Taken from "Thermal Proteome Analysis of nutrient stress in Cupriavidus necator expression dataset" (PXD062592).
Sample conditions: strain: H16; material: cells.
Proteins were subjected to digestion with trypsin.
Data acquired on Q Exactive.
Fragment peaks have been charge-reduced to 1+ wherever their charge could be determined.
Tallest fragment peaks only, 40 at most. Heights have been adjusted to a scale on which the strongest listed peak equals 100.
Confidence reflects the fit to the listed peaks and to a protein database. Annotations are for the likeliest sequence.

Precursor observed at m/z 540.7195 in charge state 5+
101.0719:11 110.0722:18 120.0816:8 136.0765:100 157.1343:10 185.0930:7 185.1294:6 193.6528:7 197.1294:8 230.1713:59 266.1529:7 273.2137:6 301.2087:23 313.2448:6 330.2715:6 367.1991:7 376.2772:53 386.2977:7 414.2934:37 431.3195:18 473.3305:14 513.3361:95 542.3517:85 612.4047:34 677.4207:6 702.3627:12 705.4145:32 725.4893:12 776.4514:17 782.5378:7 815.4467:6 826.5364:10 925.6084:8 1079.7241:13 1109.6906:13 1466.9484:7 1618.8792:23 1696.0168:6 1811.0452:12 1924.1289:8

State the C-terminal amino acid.
Residue: lysine (K).

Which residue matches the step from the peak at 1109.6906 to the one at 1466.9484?
It works out to 357.2578, which fits lysine (K) with a TMT 6/10/11-plex tag (residue mass 357.2579).

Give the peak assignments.
101.0719 is Q immonium, 110.0722 is H immonium, 136.0765 is Y immonium, 157.1343 is AI-CO internal, 185.0930 is PS internal, 185.1294 is AI internal, 230.1713 is intact tag, 273.2137 is a1, 301.2087 is b1, 376.2772 is y1, 386.2977 is a2, 414.2934 is b2, 513.3361 is y2, 542.3517 is b3, 612.4047 is y3, 677.4207 is a4, 702.3627 is DNDK(tmt) internal, 705.4145 is b4, 725.4893 is y4, 776.4514 is b5, 826.5364 is y5, 925.6084 is y6, 1109.6906 is y8, 1466.9484 is y9, 1696.0168 is y11, 1811.0452 is y12, 1924.1289 is y13

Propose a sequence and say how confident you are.
(tmt)-AIQYAIDNDK(tmt)PSVTLVHK(tmt)
Reliability: 99%

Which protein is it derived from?
Isocitrate dehydrogenase [NADP] (icd1, Q0K790), residues 213 to 230.

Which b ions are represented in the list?
b1, b2, b3, b4 and b5.

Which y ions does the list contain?
y1, y2, y3, y4, y5, y6, y8, y9, y11, y12 and y13.

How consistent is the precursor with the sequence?
Theoretical m/z = 540.7198, thus error = -0.6 ppm.